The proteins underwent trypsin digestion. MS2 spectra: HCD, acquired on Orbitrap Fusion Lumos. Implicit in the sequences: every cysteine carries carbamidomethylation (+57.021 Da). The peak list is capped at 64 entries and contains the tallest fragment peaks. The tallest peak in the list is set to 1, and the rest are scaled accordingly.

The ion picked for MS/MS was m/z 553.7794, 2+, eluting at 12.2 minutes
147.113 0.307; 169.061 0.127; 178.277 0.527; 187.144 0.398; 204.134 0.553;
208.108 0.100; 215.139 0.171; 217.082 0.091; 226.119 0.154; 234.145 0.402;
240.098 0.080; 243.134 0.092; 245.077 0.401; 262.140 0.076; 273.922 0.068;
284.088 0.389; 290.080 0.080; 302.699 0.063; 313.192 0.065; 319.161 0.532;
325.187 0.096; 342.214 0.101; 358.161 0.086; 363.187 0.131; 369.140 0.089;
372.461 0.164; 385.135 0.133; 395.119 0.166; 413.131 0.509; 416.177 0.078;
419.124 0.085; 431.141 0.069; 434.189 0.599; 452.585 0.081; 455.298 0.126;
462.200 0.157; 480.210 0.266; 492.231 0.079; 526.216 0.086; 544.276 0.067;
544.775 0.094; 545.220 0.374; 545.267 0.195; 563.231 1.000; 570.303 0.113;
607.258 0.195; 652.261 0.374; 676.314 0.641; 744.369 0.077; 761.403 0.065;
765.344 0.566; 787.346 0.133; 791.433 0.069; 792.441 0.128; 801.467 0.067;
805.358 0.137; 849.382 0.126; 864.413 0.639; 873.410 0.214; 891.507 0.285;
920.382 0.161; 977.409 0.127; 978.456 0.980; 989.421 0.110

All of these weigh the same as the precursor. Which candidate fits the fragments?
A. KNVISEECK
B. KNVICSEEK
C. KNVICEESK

C = KNVICEESK.

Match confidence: 0.99
Ions assigned: y1 at 147.113; b2-NH3 at 226.119; y2 at 234.145; b3-NH3 at 325.187; b3 at 342.214; y3 at 363.187; int CEE at 419.124; b4 at 455.298; y4 at 492.231; p-H2O^2 at 544.775; p-NH3^2 at 545.267; y5 at 652.261; b6 at 744.369; y6 at 765.344; y7 at 864.413; b7 at 873.410; y8 at 978.456